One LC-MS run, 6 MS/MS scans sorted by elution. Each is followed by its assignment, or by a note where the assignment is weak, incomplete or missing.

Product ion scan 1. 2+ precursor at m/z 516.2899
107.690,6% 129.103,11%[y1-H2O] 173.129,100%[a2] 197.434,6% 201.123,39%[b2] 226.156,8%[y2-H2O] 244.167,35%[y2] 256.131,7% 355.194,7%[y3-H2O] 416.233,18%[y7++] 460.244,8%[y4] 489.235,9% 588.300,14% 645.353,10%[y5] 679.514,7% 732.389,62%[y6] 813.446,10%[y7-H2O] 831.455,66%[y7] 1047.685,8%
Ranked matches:
1. SLVSK[+57.0215]SEPK (confidence 75%)
2. none of these (confidence 25%)
Observed mass: 1030.565 Da

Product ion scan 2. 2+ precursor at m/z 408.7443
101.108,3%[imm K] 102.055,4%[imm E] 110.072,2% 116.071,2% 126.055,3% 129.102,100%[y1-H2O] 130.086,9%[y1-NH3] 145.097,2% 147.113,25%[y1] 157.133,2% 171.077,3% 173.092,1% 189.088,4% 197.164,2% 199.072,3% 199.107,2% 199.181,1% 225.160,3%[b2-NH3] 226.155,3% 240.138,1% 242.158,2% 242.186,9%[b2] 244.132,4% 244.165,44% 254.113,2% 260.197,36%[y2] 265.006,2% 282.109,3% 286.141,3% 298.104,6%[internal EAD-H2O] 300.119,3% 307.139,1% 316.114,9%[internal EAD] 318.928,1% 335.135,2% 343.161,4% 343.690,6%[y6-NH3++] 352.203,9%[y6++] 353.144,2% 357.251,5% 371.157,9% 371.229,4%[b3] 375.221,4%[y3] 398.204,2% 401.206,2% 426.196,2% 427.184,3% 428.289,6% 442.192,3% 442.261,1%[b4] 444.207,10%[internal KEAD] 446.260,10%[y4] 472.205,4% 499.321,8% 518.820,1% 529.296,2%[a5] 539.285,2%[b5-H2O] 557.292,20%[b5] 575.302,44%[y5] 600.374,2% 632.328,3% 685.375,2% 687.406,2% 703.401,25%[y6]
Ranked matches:
1. LKEADLK (confidence 99%)
Precursor error: -1.5 ppm
Matched intensity: 68%
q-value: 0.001
Organism: Saccharomyces cerevisiae
Observed mass: 815.474 Da
Specificity: one end was not made by the enzyme
Order not fixed by the main ion series: none

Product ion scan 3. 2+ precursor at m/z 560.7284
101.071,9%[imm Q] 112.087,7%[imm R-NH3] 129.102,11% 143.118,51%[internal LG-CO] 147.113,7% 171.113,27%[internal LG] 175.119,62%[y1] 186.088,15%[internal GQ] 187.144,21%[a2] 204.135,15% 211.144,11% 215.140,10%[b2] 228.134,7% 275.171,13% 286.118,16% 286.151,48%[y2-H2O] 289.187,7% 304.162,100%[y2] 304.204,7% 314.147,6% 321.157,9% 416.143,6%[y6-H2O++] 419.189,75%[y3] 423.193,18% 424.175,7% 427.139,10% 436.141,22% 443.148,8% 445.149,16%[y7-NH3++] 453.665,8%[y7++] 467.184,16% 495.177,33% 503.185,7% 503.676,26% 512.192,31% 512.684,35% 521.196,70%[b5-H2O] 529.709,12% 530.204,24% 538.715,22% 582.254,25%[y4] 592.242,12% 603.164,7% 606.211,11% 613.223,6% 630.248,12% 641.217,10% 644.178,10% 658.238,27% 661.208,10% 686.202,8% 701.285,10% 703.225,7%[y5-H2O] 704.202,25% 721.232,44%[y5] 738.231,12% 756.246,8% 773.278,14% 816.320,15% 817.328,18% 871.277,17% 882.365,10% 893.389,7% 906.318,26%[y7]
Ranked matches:
1. TLGQDYDER + an aluminium ion in place of three protons (+23.958 Da) (site open) (confidence 90%)
Organism: Saccharomyces cerevisiae
Observed mass: 1119.442 Da

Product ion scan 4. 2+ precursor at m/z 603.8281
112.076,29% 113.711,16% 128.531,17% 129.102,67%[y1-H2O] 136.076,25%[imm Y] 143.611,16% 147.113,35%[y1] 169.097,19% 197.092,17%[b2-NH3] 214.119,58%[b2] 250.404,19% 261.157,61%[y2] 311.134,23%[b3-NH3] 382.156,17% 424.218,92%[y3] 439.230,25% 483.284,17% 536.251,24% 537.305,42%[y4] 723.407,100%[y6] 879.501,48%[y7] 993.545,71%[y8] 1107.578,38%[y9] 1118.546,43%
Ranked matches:
1. VNNK[+27.9949]SVIYNK (confidence 90%)
Precursor error: +1.0 ppm
Matched intensity: 74%
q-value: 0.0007
Organism: Saccharomyces cerevisiae
Observed mass: 1205.642 Da
Order not fixed by the main ion series: S5-V6

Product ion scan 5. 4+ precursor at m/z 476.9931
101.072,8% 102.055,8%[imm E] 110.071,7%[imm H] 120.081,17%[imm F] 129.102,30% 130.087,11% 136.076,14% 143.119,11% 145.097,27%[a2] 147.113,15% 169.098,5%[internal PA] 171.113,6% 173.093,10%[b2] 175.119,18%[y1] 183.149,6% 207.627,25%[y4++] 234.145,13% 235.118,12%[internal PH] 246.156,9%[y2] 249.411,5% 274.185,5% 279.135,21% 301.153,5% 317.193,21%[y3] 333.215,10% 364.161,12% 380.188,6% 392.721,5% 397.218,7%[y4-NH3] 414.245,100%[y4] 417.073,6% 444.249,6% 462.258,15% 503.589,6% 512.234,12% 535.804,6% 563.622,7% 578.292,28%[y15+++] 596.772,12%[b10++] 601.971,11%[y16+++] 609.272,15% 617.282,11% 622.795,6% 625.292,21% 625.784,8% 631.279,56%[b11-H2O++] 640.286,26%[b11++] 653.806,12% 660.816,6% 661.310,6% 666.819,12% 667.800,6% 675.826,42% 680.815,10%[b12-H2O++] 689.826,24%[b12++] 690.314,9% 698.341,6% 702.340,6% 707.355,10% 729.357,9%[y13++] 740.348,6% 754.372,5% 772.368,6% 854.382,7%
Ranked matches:
1. TAFKPHELTESVLPAAR + a calcium ion in place of two protons (+37.947 Da) (site open) (confidence 90%)
Organism: Saccharomyces cerevisiae
Observed mass: 1903.943 Da

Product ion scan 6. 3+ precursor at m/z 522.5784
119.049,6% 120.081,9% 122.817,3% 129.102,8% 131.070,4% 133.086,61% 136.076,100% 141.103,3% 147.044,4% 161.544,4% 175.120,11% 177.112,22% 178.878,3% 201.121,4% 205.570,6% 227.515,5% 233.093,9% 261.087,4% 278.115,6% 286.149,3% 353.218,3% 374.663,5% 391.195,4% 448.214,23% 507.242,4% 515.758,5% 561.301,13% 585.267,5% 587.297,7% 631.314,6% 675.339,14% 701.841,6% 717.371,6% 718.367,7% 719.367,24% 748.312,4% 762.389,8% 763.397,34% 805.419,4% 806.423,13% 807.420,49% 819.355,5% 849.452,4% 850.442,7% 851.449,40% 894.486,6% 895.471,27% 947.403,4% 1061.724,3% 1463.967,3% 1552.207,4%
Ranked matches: not identified
Observed mass: 1564.713 Da

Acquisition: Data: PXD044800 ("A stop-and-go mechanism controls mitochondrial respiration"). Sample organism: Saccharomyces cerevisiae. The sample: material: mitochondria. Proteolysis: trypsin. Recorded on Orbitrap Exploris 480.